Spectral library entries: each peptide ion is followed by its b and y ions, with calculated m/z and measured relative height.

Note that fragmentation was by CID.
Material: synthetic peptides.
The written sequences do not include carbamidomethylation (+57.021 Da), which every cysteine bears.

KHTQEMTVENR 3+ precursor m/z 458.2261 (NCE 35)
* 955.47 [12] = b8
* 878.40 [29] = y7
* 856.40 [114] = b7
* 755.35 [123] = b6
* 749.36 [102] = y6
* 624.31 [164] = b5
* 622.79 [126] = y10^2
* 618.32 [947] = y5
* 599.78 [103] = b10^2
* 554.26 [201] = y9^2
* 542.76 [222] = b9^2
* 517.27 [785] = y4
* 503.73 [46] = y8^2
* 495.27 [84] = b4
* 478.24 [339] = b8^2
* 428.70 [727] = b7^2
* 418.20 [999] = y3
* 378.18 [575] = b6^2
* 375.18 [224] = y6^2
* 367.21 [82] = b3
* 312.66 [56] = b5^2
* 309.66 [180] = y5^2
* 289.16 [263] = y2
* 266.16 [84] = b2
* 259.14 [153] = y4^2
* 248.14 [40] = b4^2
* 209.61 [9] = y3^2
* 184.11 [12] = b3^2
* 175.12 [97] = y1

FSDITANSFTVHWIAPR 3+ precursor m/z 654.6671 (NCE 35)
* 1320.62 [1] = b12
* 1213.65 [1] = y10
* 1183.56 [1] = b11
* 1084.49 [2] = b10
* 983.45 [12] = b9
* 979.55 [7] = y8
* 907.96 [147] = y16^2
* 894.44 [11] = b16^2
* 878.50 [8] = y7
* 864.45 [612] = y15^2
* 845.91 [2] = b15^2
* 836.38 [12] = b8
* 810.40 [11] = b14^2
* 806.93 [198] = y14^2
* 779.43 [13] = y6
* 753.85 [5] = b13^2
* 750.39 [999] = y13^2
* 749.35 [12] = b7
* 699.87 [383] = y12^2
* 664.35 [149] = y11^2
* 642.37 [69] = y5
* 635.30 [65] = b6
* 607.33 [51] = y10^2
* 564.27 [102] = b5
* 490.28 [45] = y8^2
* 463.22 [74] = b4
* 456.29 [18] = y4
* 439.75 [4] = y7^2
* 390.22 [22] = y6^2
* 350.13 [119] = b3
* 343.21 [26] = y3
* 272.17 [14] = y2
* 235.11 [32] = b2

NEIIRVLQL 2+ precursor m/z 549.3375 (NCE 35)
* 983.62 [2] = y8
* 966.57 [38] = b8
* 854.58 [274] = y7
* 838.51 [479] = b7
* 741.50 [338] = y6
* 725.43 [89] = b6
* 628.41 [186] = y5
* 626.36 [70] = b5
* 492.32 [16] = y8^2
* 483.79 [999] = b8^2
* 472.31 [55] = y4
* 470.26 [190] = b4
* 419.76 [20] = b7^2
* 373.24 [55] = y3
* 371.25 [3] = y6^2
* 363.22 [4] = b6^2
* 357.18 [259] = b3
* 314.71 [1] = y5^2
* 260.16 [173] = y2
* 244.09 [156] = b2

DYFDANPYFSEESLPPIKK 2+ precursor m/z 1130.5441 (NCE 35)
* 1985.88 [14] = b17
* 1981.99 [4] = y17
* 1872.80 [1] = b16
* 1834.92 [27] = y16
* 1775.74 [7] = b15
* 1719.90 [36] = y15
* 1678.69 [184] = b14
* 1648.86 [140] = y14
* 1565.61 [23] = b13
* 1534.82 [999] = y13
* 1478.57 [38] = b12
* 1437.76 [75] = y12
* 1349.53 [18] = b11
* 1274.70 [171] = y11
* 1220.49 [20] = b10
* 1133.46 [17] = b9
* 1057.49 [12] = b18^2
* 1040.60 [71] = y9
* 986.39 [35] = b8
* 917.96 [60] = y16^2
* 911.56 [99] = y8
* 860.45 [328] = y15^2
* 824.93 [121] = y14^2
* 823.33 [16] = b7
* 782.51 [85] = y7
* 767.91 [130] = y13^2
* 726.27 [61] = b6
* 719.38 [7] = y12^2
* 695.48 [41] = y6
* 612.23 [58] = b5
* 582.40 [715] = y5
* 564.32 [82] = y10^2
* 541.19 [27] = b4
* 485.34 [35] = y4
* 426.17 [25] = b3
* 388.29 [2] = y3

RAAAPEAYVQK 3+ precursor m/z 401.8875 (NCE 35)
* 929.48 [2] = b9
* 834.44 [7] = y7
* 830.42 [41] = b8
* 737.38 [81] = y6
* 667.35 [173] = b7
* 608.34 [512] = y5
* 596.32 [369] = b6
* 537.30 [495] = y4
* 529.27 [117] = b10^2
* 524.28 [12] = y10^2
* 488.76 [78] = y9^2
* 467.27 [21] = b5
* 465.25 [192] = b9^2
* 453.24 [13] = y8^2
* 417.72 [605] = y7^2
* 415.71 [212] = b8^2
* 374.24 [295] = y3
* 370.22 [999] = b4
* 369.20 [33] = y6^2
* 334.18 [572] = b7^2
* 304.67 [346] = y5^2
* 298.66 [590] = b6^2
* 275.17 [71] = y2
* 269.16 [170] = y4^2
* 234.14 [255] = b5^2
* 228.15 [32] = b2
* 185.61 [30] = b4^2
* 150.09 [1] = b3^2
* 147.11 [52] = y1
* 138.09 [4] = y2^2

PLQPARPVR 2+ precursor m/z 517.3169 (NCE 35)
* 936.57 [136] = y8
* 859.51 [970] = b8
* 823.49 [341] = y7
* 760.45 [82] = b7
* 695.43 [999] = y6
* 663.39 [443] = b6
* 598.38 [92] = y5
* 527.34 [58] = y4
* 507.29 [355] = b5
* 468.79 [522] = y8^2
* 436.26 [215] = b4
* 430.26 [459] = b8^2
* 412.25 [450] = y7^2
* 371.24 [752] = y3
* 348.22 [491] = y6^2
* 339.20 [837] = b3
* 332.20 [79] = b6^2
* 274.19 [65] = y2
* 264.17 [7] = y4^2
* 211.14 [458] = b2
* 175.12 [647] = y1